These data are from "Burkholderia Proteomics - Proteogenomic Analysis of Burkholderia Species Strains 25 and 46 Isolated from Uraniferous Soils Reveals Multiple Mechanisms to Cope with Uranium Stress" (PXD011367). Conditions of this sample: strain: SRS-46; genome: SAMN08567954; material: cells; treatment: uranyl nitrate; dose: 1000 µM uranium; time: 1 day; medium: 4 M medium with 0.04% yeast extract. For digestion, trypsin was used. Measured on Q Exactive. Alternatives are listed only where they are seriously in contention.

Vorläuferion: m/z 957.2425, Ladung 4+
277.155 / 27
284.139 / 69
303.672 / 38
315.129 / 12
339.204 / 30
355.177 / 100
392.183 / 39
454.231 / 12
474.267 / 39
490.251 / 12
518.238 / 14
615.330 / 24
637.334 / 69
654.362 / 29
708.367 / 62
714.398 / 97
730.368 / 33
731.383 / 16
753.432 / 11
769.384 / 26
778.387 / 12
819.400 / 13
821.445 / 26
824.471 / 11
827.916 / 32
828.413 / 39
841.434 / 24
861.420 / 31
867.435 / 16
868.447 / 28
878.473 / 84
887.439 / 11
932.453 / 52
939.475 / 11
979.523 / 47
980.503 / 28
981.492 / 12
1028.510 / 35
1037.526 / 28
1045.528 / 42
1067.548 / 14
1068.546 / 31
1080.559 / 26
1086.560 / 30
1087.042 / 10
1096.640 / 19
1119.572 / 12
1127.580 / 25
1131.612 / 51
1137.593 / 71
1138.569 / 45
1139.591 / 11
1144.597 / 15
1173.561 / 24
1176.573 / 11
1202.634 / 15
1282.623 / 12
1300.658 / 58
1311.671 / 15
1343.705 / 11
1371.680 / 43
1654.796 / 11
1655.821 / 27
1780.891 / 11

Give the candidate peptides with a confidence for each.
YLDPQLMALVAGADPGNKFAVPWAYGTTGLAYNVNK
How sure: high, 99%

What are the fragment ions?
y4 474.267
y5 637.334
y6 708.367
y7 821.445
y8 878.473
y9 979.523
y10 1080.559
y11 1137.593
y12 1300.658
y13 1371.680
y15 1654.796
y15++ 827.916
y23+++ 828.413
b2 277.155
b3 392.183
b6 730.368
b7 861.420
b8 932.453
b9 1045.528
b10 1144.597
b13 1343.705
b21++ 1086.560
y11-H2O 1119.572
y12-H2O 1282.623
y15-NH3++ 819.400
y16-H2O++ 868.447
b9-NH3 1028.510
b10-NH3 1127.580
int PW 284.139
int AGAD 315.129
int PQL 339.204
int PWA 355.177
int LDPQ 454.231
int PWAY 518.238
int PQLMAL 654.362

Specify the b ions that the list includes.
b2, b3, b6, b7, b8, b9, b10, b13 and b21.

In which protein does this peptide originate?
Putrescine-binding periplasmic protein (BW685_25595, A0A1R1J4W9, Burkholderia ubonensis), residues 107 to 142 (shared; other genes: 1).